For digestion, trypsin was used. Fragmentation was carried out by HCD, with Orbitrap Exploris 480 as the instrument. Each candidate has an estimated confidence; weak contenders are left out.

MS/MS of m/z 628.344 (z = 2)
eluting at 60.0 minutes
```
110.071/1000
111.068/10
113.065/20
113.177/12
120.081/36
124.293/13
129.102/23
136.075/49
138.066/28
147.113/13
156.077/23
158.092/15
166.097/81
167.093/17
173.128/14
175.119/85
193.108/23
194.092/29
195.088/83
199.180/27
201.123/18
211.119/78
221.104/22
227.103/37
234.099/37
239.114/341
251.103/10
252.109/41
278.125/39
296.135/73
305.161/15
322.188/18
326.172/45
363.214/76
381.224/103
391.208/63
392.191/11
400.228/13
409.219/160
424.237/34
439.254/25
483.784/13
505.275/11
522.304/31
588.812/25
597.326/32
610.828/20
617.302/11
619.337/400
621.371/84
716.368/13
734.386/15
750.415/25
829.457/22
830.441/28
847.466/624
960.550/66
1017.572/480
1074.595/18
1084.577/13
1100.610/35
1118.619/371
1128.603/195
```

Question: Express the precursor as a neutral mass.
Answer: Applying (m/z − 1.00728) × 2 yields 1254.673 Da.

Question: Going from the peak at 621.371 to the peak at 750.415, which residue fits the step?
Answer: The spacing of 129.044 matches glutamate (E), whose residue mass is 129.043.

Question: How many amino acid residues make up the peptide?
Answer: Length: 11 residues.

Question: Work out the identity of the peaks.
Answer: 175.119: y1 +R; 322.188: y2 +F; 522.304: y4 +LS; 621.371: y5 +V; 750.415: y6 +E; 960.550: y8 +LP; 1017.572: y9 +G; 1118.619: y10 +T; 239.114: b2 +HT; 296.135: b3 +G; 409.219: b4 +L; 734.386: b7 +PEV; 847.466: b8 +L; 424.237: b8++; 158.092: y1-NH3; 305.161: y2-NH3; 392.191: y3-NH3; 505.275: y4-NH3; 830.441: y7-NH3; 1100.610: y10-H2O; 221.104: b2-H2O; 278.125: b3-H2O; 391.208: b4-H2O; 617.302: b6-H2O; 716.368: b7-H2O; 829.457: b8-H2O; 211.119: a2; 381.224: a4; 619.337: precursor-H2O++; 173.128: LS-CO internal; 201.123: LS internal; 227.103: PE internal; 326.172: PEV internal; 439.254: LPEV internal; 110.071: imm. H; 120.081: imm. F

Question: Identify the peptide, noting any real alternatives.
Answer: HTGLPEVLSFR
P(correct): 0.99

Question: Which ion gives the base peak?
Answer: Peak m/z 110.071 -> imm. H: the immonium ion of histidine.